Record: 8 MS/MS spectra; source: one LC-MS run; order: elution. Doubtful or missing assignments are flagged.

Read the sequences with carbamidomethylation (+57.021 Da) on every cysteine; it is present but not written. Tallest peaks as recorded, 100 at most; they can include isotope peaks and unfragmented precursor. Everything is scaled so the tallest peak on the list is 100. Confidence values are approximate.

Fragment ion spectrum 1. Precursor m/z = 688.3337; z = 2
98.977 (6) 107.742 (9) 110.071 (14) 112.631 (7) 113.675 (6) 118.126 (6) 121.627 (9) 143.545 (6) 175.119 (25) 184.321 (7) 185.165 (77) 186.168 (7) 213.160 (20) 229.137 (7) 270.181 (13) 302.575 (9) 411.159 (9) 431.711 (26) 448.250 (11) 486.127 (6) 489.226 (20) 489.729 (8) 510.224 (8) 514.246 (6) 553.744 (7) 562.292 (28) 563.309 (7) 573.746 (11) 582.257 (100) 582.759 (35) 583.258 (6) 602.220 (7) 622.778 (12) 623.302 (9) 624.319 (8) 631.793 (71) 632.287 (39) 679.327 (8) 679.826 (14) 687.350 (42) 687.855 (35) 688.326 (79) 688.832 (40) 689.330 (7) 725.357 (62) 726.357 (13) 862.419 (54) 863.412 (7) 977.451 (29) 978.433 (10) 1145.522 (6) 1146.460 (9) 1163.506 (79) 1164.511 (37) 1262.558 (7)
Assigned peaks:
y1	175.12
y4	448.25
y5	562.29
y6	725.36
y7	862.42
y7++	431.71
y8	977.45
y8++	489.23
y9++	553.74
y10	1163.51
y10++	582.26
y11	1262.56
y11++	631.79
b2	213.16
b3	270.18
b5	514.25
y10-NH3++	573.75
y11-H2O++	622.78
a2	185.17
precursor-H2O++	679.33
precursor-NH3++	679.83
H immonium	110.07
a2 isotope	186.17
y8++ isotope	489.73
y10++ isotope	582.76
y10++ 2nd isotope	583.26
y6 isotope	726.36
y10 isotope	1164.51
Sequence: IVGEDHYNTATR - 99%
Modifications: none | Source protein: ATP synthase subunit beta (ASPBRDRAFT_228390, A0A1L9UZR1) | Protein positions: 399-410

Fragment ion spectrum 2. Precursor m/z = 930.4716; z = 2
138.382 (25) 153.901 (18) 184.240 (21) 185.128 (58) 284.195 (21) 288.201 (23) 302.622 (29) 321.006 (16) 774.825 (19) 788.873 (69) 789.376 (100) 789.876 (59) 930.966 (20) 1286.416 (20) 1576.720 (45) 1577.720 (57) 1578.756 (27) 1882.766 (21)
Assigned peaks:
y2	288.20
y15++	788.87
b2	185.13
b3	284.20
y15++ isotope	789.38
y15++ 2nd isotope	789.88
Sequence: AIVPSGASTGQHEAHELR - 60%

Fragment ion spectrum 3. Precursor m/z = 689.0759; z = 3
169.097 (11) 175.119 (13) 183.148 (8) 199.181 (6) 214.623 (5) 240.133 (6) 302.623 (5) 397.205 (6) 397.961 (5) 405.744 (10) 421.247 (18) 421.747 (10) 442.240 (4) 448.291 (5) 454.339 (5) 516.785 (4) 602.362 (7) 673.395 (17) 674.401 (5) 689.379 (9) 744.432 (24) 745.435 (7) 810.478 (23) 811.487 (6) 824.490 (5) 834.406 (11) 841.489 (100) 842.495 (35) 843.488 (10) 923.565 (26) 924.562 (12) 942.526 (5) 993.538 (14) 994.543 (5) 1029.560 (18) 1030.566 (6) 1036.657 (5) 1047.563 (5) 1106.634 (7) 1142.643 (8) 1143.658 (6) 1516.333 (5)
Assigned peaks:
y1	175.12
y5	602.36
y6	673.40
y7	744.43
y8	841.49
y8++	421.25
y9	942.53
y10	1029.56
y11	1142.64
b4	454.34
b8	810.48
b8++	405.74
b9	923.57
b10	1036.66
int(PA)	169.10
int(PAA)	240.13
y8++ isotope	421.75
y6 isotope	674.40
y7 isotope	745.44
b8 isotope	811.49
y8 isotope	842.50
b9 isotope	924.56
y10 isotope	1030.57
Sequence: KLLVGQNGILSTPAASNLIR - 99%
Modifications: none | Source protein: Phosphoglucomutase (ASPBRDRAFT_26569, A0A1L9UWS2) | Protein positions: 82-101

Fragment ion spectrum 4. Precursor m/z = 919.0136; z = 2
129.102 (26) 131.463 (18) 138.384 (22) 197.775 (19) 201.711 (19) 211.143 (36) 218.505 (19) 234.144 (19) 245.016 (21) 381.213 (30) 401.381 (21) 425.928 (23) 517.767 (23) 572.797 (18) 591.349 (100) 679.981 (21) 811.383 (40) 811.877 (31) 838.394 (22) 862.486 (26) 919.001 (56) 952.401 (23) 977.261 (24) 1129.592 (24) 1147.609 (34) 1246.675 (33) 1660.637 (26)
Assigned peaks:
y2	234.14
y3	381.21
y5	591.35
b2	211.14
b11++	517.77
b12	1147.61
b13	1246.68
y1-H2O	129.10
b12-H2O	1129.59
Sequence: IPVVGGHSGETIVPLFSK - 90%
Modifications: none | Source protein: malate dehydrogenase (ASPBRDRAFT_67945, A0A1L9UC22) | Protein positions: 173-190

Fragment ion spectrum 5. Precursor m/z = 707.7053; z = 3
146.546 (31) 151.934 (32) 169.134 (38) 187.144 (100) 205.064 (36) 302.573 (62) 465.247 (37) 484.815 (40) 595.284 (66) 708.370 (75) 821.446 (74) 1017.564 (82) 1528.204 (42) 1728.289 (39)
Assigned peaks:
y5	595.28
y7	821.45
y9	1017.56
a2	187.14
Sequence: TITGWQTQSTPVLLAYGER - 60%

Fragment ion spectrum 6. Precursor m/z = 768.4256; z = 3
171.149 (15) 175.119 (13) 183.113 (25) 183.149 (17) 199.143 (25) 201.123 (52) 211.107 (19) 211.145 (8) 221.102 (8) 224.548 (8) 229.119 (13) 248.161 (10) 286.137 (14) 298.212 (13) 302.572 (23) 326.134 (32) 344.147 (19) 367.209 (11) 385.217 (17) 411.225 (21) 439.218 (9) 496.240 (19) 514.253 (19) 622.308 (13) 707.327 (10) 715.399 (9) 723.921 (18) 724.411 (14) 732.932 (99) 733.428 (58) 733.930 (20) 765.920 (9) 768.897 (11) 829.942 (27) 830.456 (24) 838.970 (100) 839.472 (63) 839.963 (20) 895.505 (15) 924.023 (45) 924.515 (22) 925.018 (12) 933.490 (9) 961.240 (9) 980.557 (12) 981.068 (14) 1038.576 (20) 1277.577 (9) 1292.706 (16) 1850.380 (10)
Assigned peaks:
y2	248.16
y3	385.22
y13++	732.93
y15++	838.97
y16++	895.51
y17++	924.02
y18++	980.56
b2	229.12
b3	344.15
b5	514.25
y3-H2O	367.21
y13-H2O++	723.92
y13-NH3++	724.41
y15-NH3++	830.46
b2-H2O	211.11
b3-H2O	326.13
b4-H2O	439.22
b5-H2O	496.24
a2	201.12
int(IP-CO)	183.15
int(IP)	211.15
y13++ isotope	733.43
y13++ 2nd isotope	733.93
y15++ isotope	839.47
Sequence: EVDIGIPDPTGRLEILSIHTK - 90%
Modifications: none | Source protein: Cell division control protein 48 (ASPBRDRAFT_59151, A0A1L9U660) | Protein positions: 384-404

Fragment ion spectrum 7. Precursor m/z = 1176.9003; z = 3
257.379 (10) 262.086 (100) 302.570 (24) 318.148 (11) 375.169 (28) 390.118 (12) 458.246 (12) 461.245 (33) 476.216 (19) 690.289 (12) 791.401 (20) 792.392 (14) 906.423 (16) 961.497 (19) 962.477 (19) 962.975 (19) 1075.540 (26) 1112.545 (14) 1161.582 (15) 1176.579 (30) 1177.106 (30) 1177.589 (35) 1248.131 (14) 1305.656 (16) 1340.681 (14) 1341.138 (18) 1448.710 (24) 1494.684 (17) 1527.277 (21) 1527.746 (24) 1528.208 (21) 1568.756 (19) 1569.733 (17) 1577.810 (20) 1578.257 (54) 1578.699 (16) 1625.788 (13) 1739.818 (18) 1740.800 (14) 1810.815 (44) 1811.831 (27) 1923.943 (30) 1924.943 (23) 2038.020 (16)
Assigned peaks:
y4	461.25
y7	791.40
y9	961.50
y11	1161.58
y17	1739.82
y19	1923.94
y19++	962.48
y26++	1340.68
b2	262.09
b3	375.17
b4	476.22
y31-H2O++	1568.76
y32-NH3++	1625.79
int(CAIL)	458.25
y19++ isotope	962.98
y19 isotope	1924.94
Sequence: NM[Oxidation]ITGTSQADCAILIIASGTGEFEAGISKDGQTR - 90%
Modifications: oxidation on M2 | Source protein: Elongation factor 1-alpha (ASPBRDRAFT_180763, A0A1L9UG37) | Protein positions: 102-135

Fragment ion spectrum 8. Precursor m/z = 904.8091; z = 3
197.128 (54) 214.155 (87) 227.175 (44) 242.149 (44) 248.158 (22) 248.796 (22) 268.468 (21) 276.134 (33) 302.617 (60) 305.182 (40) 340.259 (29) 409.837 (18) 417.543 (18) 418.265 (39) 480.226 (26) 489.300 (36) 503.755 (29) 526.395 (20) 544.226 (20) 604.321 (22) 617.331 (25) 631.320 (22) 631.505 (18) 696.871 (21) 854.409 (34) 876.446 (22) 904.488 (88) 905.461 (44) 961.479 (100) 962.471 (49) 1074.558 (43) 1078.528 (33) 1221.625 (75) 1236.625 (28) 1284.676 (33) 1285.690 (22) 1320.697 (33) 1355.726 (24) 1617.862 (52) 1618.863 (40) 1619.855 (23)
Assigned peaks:
y2	248.16
y3	305.18
y4	418.27
y5	489.30
y6	604.32
y9	961.48
y10	1074.56
y11	1221.63
y12	1320.70
y15	1617.86
b2	242.15
b13++	696.87
b9-H2O++	503.76
b10-NH3	1078.53
b12-H2O++	631.32
a2	214.16
int(FQ)	276.13
y15 isotope	1618.86
y15 2nd isotope	1619.86
Sequence: QIFQVAAEHAPSIVFIDEIDAIGTK - 90%
Modifications: none | Source protein: 26S proteasome regulatory subunit 4 homolog (ASPBRDRAFT_57964, A0A1L9UAB2) | Protein positions: 221-245

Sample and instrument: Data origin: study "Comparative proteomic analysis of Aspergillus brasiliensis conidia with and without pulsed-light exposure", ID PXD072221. The analysed material came from Aspergillus brasiliensis CBS 101740. Conditions of this sample: strain: CBS 101740; material: conidia; treatment: untreated control; dose: 0 J/cm2. Proteolysis: trypsin. What were the spectra measured on? Q Exactive HF.